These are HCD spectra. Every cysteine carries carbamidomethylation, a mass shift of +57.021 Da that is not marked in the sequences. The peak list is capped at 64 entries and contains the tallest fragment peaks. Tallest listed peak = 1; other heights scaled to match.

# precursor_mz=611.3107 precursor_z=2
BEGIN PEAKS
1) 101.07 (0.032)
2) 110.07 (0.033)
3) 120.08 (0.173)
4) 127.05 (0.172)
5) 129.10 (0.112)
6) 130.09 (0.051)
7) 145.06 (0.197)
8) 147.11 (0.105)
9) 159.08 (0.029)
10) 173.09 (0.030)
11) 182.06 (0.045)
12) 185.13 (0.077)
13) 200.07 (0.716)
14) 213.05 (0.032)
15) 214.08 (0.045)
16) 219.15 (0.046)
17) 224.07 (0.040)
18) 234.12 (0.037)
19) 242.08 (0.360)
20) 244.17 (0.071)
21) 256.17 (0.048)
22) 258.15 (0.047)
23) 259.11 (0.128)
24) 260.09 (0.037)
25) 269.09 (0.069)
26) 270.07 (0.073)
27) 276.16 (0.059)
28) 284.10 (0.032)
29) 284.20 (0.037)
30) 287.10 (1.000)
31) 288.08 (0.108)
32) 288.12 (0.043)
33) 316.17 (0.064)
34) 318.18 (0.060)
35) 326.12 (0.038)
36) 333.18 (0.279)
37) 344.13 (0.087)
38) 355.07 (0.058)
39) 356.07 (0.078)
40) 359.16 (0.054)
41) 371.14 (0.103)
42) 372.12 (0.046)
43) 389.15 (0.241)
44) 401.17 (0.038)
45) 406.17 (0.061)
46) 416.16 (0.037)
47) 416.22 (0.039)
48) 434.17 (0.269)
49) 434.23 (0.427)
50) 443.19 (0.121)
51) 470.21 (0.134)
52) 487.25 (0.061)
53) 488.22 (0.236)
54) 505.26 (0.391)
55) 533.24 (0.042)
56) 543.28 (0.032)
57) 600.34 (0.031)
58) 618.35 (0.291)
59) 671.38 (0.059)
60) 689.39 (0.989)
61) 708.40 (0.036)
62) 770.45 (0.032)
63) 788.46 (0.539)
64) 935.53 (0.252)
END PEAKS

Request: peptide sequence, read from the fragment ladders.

Since the precursor at m/z 611.3107 has charge 2+, its neutral mass is 1220.607 Da.

The y ions, taken from the C-terminus, build up from water plus a proton (19.018):
y1 147.11: +128.09 = K
y2 276.16: +129.05 = E
y3 333.18: +57.02 = G
y4 434.23: +101.05 = T
y5 505.26: +71.03 = A
y6 618.35: +113.09 = L/I
y7 689.39: +71.04 = A
y8 788.46: +99.07 = V
y9 935.53: +147.07 = F
End of the y ladder to MH+: 286.08 = an unresolved gap

Here is the b series, read from the N-terminus and starting from a proton (1.007):
b ion 287.10: +286.09 = an unresolved gap
b ion 434.17: +147.07 = F
b ion 533.24: +99.07 = V

That gives <gap 286.09>FVALATGEK; these steps do not settle the rest. Mass does not tell L from I, so L stands for either.

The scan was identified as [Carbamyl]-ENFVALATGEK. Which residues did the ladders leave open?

Gap 286.09 -> [Carbamyl]-EN (286.091)
Peptide mass: 1220.604 Da (calculated).

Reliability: 0.99
Peaks accounted for: 120.08 (imm F), 129.10 (y1-H2O), 130.09 (y1-NH3), 145.06 (a1), 147.11 (y1), 159.08 (TG internal), 173.09 (AT internal), 185.13 (AL internal), 256.17 (ALA internal), 258.15 (y2-H2O), 259.11 (a2), 269.09 (b2-H2O), 270.07 (b2-NH3), 276.16 (y2), 284.20 (VAL internal), 287.10 (b2), 288.12 (TGE internal), 318.18 (FVA internal), 333.18 (y3), 359.16 (ATGE internal), 406.17 (a3), 416.16 (b3-H2O), 416.22 (y4-H2O), 434.17 (b3), 434.23 (y4), 487.25 (y5-H2O), 505.26 (y5), 533.24 (b4), 600.34 (y6-H2O), 618.35 (y6), 671.38 (y7-H2O), 689.39 (y7), 770.45 (y8-H2O), 788.46 (y8), 935.53 (y9)